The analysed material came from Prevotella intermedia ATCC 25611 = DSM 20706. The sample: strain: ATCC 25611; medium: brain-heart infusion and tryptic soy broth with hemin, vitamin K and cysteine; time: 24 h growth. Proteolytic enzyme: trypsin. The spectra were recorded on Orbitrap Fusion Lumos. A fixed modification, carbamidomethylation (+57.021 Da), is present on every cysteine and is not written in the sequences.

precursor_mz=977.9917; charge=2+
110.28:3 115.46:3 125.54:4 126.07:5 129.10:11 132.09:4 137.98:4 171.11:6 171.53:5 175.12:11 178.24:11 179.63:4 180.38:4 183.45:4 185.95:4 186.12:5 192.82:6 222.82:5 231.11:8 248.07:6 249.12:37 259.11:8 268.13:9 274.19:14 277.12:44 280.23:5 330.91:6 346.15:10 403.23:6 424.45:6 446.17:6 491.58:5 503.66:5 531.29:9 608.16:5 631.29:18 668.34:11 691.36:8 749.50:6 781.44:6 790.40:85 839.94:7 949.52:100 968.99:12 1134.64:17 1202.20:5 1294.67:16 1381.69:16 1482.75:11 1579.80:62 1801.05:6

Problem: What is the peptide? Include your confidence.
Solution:
1. EFVPTSCGKPALHQEVR (very strong)

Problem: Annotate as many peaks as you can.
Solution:
  949.52 y8
  790.40 y14^2
  1579.80 y14
  277.12 b2
  249.12 a2
  631.29 int(PTSCGK)
  1134.64 y10
  1294.67 y11
  1381.69 y12
  274.19 y2
  968.99 precursor-H2O^2
  1482.75 y13
  668.34 y5
  175.12 y1
  346.15 int(CGK)
  531.29 y4
  259.11 b2-H2O
  691.36 y12^2
  839.94 y15^2
  248.07 int(SC)
  446.17 int(PTSC)
  781.44 y6
  403.23 y3
  186.12 int(GK)